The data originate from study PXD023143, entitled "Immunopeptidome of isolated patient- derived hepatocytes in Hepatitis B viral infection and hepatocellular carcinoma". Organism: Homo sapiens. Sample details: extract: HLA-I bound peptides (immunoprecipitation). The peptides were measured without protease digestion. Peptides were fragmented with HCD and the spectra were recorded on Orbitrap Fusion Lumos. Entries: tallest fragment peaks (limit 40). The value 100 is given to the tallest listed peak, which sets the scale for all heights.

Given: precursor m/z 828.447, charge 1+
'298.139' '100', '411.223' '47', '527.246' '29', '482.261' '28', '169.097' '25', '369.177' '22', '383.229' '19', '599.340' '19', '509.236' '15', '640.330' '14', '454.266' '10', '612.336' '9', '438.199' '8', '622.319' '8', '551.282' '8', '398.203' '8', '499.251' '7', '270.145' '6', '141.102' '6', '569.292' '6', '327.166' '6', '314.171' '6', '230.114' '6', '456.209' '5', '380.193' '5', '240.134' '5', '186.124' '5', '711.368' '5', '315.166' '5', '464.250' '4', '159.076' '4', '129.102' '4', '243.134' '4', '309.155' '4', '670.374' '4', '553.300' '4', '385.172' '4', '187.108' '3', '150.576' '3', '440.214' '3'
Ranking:
- SAAPAEIAV, probability 0.99
Modifications: none
Formula: C36H61N9O13
Matched intensity: 73%
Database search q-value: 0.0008
Organism: Homo sapiens
Neutral mass: 827.440 Da
Residues whose order the peaks leave open: S1-A2
Marked peaks:
599.340 → y6
670.374 → y7
159.076 → b2
230.114 → b3
327.166 → b4
398.203 → b5
527.246 → b6
640.330 → b7
711.368 → b8
309.155 → b4-H2O
380.193 → b5-H2O
509.236 → b6-H2O
622.319 → b7-H2O
499.251 → a6
612.336 → a7
240.134 → int AAP
298.139 → int PAE
314.171 → int AEI
369.177 → int APAE
411.223 → int PAEI
482.261 → int PAEIA